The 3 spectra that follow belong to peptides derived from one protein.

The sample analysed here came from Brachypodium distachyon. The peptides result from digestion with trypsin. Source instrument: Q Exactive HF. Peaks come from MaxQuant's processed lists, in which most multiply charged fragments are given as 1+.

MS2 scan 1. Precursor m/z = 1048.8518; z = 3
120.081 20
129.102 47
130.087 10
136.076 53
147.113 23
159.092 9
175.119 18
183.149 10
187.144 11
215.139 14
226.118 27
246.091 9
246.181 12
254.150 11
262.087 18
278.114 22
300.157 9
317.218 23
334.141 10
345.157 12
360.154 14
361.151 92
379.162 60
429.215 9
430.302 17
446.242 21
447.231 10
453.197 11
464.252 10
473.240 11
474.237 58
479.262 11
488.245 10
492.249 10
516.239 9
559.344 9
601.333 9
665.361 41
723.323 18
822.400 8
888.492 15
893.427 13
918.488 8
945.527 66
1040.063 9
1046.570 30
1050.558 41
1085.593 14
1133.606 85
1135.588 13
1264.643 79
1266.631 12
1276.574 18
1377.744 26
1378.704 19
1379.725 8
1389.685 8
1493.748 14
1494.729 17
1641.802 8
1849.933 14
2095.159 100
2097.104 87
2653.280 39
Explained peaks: F immonium 120.081 | y1-H2O+ 129.102 | y1-NH3+ 130.087 | Y immonium 136.076 | y1+ 147.113 | internal TI-CO 187.144 | internal TI 215.139 | y2+ 246.181 | b3+ 278.114 | y3+ 317.218 | internal PDF 360.154 | b4-H2O+ 361.151 | b4+ 379.162 | y4+ 430.302 | a5+ 464.252 | internal PDFI 473.240 | b5-H2O+ 474.237 | b5+ 492.249 | y5+ 559.344 | y8+ 888.492 | y9+ 945.527 | y10+ 1046.570 | y11+ 1133.606 | y12+ 1264.643 | y13+ 1377.744 | y25+ 2653.280
Proposed sequence: GGYTISDNSTGNKPDFIIMSTGSELEIAVK
ID confidence: near certain, 99%

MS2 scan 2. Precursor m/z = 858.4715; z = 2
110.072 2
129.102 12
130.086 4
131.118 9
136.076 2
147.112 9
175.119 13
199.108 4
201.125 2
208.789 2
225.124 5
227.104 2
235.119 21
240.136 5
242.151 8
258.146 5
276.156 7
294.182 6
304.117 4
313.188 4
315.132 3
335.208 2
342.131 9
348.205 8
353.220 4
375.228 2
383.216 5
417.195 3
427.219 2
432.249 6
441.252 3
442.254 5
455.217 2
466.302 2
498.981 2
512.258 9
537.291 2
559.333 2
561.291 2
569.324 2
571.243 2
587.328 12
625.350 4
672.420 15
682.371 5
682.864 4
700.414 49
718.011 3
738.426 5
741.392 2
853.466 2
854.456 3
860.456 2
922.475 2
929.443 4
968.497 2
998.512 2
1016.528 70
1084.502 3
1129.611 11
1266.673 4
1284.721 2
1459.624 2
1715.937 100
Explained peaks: H immonium 110.072 | y1-H2O+ 129.102 | y1-NH3+ 130.086 | y1+ 147.112 | b2+ 240.136 | y2-H2O+ 258.146 | y2+ 276.156 | b3-H2O+ 335.208 | internal LPH 348.205 | b3+ 353.220 | y3+ 375.228 | y4+ 432.249 | a5+ 559.333 | y5+ 561.291 | b5-H2O+ 569.324 | b5+ 587.328 | a6+ 672.420 | y13++ 682.371 | b6+ 700.414 | y10-H2O+ 998.512 | y10+ 1016.528 | y11+ 1129.611 | y12+ 1266.673 | precursor+ 1715.937
Proposed sequence: (-17.03)-QKLPHLPGTSIEGVEK
ID confidence: near certain, 99%

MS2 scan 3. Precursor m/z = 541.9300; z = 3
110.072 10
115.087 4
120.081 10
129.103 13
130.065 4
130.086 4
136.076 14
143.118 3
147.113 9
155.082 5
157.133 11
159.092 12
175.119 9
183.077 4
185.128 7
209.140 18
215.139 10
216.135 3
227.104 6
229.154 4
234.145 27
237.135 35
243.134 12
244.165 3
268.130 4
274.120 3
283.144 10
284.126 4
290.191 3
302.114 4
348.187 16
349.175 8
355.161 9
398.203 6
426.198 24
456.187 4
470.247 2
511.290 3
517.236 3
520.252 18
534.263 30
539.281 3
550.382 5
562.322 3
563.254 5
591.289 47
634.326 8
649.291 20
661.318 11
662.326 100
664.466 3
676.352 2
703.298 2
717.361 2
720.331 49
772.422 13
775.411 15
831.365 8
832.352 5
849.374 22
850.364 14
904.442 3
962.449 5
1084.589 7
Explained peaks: H immonium 110.072 | y1-H2O+ 129.103 | y1-NH3+ 130.086 | y1+ 147.113 | internal AL-CO 157.133 | W immonium 159.092 | internal AL 185.128 | a2+ 209.140 | internal LE-CO 215.139 | y2-H2O+ 216.135 | internal PE 227.104 | y2+ 234.145 | b2+ 237.135 | internal LE 243.134 | internal DW-CO 274.120 | internal PEG 284.126 | internal DW 302.114 | y3+ 348.187 | internal PEGA 355.161 | internal PEGAA 426.198 | y4-NH3+ 517.236 | b5+ 520.252 | y4+ 534.263 | internal PEGAAL 539.281 | b6+ 591.289 | a7+ 634.326 | y5+ 649.291 | b7+ 662.326 | y6-NH3+ 703.298 | y6+ 720.331 | b8+ 775.411 | y7-H2O+ 831.365 | y7-NH3+ 832.352 | y7+ 849.374 | b9+ 904.442 | y8+ 962.449
Proposed sequence: HVPEGAALEADWNSK
ID confidence: near certain, 99%

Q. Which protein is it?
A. transketolase (LOC100837200, I1H1V5).

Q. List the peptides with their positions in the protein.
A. HVPEGAALEADWNSK (377-391), QKLPHLPGTSIEGVEK (600-615), GGYTISDNSTGNKPDFIIMSTGSELEIAVK (616-645).

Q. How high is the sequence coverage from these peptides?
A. covered=61; length=741 residues; coverage=8%